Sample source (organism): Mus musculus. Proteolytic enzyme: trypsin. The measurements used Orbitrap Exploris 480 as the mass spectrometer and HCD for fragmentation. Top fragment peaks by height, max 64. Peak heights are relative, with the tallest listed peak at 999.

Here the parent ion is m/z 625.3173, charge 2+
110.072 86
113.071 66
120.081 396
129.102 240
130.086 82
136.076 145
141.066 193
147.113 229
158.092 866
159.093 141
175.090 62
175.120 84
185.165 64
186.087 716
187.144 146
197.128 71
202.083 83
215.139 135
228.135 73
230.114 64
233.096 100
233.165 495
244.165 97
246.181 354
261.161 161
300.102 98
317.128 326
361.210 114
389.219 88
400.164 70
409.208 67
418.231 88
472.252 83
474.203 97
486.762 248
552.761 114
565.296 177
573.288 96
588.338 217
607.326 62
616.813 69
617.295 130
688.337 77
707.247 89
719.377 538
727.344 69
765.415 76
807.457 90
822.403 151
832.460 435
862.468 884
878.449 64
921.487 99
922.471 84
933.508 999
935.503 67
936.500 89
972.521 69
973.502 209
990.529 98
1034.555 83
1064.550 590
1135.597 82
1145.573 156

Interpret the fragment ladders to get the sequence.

In neutral form, the 2+ precursor at m/z 625.3173 has a mass of 1248.620 Da.

Series: y; read from: C-terminus; start: water plus a proton (19.018):
y1 147.113: +128.095 = K
y2 246.181: +99.068 = V
y3 361.210: +115.029 = D
y5 588.338: +227.128 = a gap consistent with A + R, or L/I + N, or Q + V
y6 719.377: +131.039 = M
y7 832.460: +113.083 = L/I
y8 933.508: +101.048 = T
y9 1064.550: +131.042 = M
Last y ion to MH+: 185.08 = a gap consistent with A + N, or G + Q

The b series goes from the N-terminus, and its starting value is a proton (1.007):
b2 186.087: +185.080 = a gap consistent with A + N, or G + Q
b3 317.128: +131.041 = M

Sequence with mass gaps: {185.080}MTLM{227.128}DVK. L = Leu or Ile.

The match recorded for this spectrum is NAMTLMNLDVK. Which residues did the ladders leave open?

NA accounts for the 185.080 gap (calc. 185.080).
NL accounts for the 227.128 gap (calc. 227.127).
Its calculated mass is 1248.621 Da, and the precursor gives 1248.620.

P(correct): 99%
Ions assigned:
147.113 y1 +K
246.181 y2 +V
361.210 y3 +D
588.338 y5 +NL
719.377 y6 +M
832.460 y7 +L
933.508 y8 +T
1064.550 y9 +M
186.087 b2 +NA
317.128 b3 +M
129.102 y1-H2O
130.086 y1-NH3
300.102 b3-NH3
400.164 b4-H2O
158.092 a2
187.144 int TL-CO
197.128 int TL-H2O
215.139 int TL
228.135 int NL
233.096 int MT
474.203 int MNLD